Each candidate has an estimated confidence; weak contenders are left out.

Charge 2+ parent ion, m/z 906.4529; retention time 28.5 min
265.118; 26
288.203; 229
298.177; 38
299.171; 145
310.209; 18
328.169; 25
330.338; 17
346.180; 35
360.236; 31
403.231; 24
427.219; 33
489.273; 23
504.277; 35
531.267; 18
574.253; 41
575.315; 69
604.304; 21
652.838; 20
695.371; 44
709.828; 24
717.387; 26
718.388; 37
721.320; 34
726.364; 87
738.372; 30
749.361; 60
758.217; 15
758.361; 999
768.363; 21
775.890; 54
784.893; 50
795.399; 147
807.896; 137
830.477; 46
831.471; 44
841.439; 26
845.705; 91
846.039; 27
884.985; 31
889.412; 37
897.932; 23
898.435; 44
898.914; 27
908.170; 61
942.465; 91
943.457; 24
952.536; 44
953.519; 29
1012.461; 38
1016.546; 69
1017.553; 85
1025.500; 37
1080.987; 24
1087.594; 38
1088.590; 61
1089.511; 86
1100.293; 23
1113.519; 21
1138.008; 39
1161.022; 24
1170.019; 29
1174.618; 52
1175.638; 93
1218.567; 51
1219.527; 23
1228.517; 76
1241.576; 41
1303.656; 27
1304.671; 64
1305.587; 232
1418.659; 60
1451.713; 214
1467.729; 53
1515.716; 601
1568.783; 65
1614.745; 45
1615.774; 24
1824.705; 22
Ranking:
  MLTYESAWLLDEGKR (0.90)
Modified residues: none; Formula: C81H126N20O25S; Error: -0.6 ppm; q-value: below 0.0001; Protein match: Acyl-CoA dehydrogenase (MXAN_5921, Q1CZW5); Position in protein: 313-327; Species: Myxococcus xanthus; Residues whose order the peaks leave open: M1-T3, G13-R15
Matched peaks:
ion	m/z
b3-H2O	328.169
b3	346.180
y3	360.236
y4	489.273
y5	604.304
y6	717.387
y13-NH3^2	775.890
y7	830.477
parent-NH3^2	897.932
parent-NH3^2+i	898.435
y8	1016.546
y8+i	1017.553
y9	1087.594
y10	1174.618
y11	1303.656

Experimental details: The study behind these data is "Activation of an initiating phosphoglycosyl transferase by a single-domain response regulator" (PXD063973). This sample is of Myxococcus xanthus DK 1622 origin. Sample conditions: strain: DK1622 background; material: cells. Peptides were generated by digestion with trypsin. Fragmentation by HCD; spectra measured on Orbitrap Exploris 480.